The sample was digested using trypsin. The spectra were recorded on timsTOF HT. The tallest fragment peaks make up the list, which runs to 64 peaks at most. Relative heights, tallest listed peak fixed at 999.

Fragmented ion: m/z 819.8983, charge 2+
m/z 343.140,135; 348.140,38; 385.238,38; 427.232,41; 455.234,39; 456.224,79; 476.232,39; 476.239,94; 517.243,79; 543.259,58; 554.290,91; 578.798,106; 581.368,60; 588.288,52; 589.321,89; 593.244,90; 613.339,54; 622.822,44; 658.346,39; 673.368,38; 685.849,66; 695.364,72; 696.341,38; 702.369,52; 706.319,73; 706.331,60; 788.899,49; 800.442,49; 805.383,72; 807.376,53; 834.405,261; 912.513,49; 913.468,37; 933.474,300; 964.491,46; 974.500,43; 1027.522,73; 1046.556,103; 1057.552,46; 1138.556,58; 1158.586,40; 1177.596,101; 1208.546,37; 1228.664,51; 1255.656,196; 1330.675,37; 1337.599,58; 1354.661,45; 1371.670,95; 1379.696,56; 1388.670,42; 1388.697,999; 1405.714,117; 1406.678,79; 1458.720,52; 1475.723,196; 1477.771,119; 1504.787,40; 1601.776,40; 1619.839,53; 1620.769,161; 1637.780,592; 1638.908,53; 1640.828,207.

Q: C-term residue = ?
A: Aspartate (D)

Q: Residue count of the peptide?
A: Number of residues: 14.

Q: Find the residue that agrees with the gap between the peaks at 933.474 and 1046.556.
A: The gap equals 113.082 and corresponds to leucine or isoleucine (L/I), which has a residue mass of 113.084.

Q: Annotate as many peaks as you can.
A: 348.140 is y3 +DVD, 476.232 is y4 +K, 589.321 is y5 +L, 834.405 is y7 +MN, 933.474 is y8 +V, 1046.556 is y9 +I, 1177.596 is y10 +M, 1388.697 is y12 +PN, 1475.723 is y13 +S, 593.244 is b5, 706.319 is b6 +I, 805.383 is b7 +V, 1406.678 is b12, 1371.670 is y12-NH3, 685.849 is y12-H2O^2+, 1458.720 is y13-NH3, 1388.670 is b12-H2O

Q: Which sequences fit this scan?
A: YSPNMIVMNLKDVD 0.99

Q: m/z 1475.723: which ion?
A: That's y13 at m/z 1475.723, in other words the last 13 residues (SPNMIVMNLKDVD), charge 1+.

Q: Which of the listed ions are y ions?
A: y3, y4, y5, y7, y8, y9, y10, y12 and y13.

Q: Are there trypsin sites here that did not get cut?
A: 1 missed, following K11.